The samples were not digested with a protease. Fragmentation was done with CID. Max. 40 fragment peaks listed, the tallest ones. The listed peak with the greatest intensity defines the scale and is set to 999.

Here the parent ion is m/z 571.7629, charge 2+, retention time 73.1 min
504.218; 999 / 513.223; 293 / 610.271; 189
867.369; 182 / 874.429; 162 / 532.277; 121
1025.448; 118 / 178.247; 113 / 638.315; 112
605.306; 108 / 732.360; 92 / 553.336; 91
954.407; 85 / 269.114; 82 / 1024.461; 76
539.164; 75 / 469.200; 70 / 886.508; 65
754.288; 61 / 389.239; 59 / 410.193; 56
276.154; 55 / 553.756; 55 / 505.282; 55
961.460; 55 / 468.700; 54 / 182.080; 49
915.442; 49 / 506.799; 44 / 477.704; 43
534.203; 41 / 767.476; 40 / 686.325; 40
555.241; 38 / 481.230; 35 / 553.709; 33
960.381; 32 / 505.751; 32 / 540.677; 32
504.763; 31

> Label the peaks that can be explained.
276.154,y3
389.239,y4
754.288,b5
867.369,b6
954.407,b7
1025.448,b8
961.460,y8-18

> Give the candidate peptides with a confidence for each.
#1 YQM[+15.9949]WELSAV (0.98)

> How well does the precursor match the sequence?
We calculate m/z 571.7630, so the error is -0.1 ppm.

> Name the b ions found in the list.
b5, b6, b7 and b8.

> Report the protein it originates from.
Annexin A6 (ANXA6, P08133), residues 340 to 348.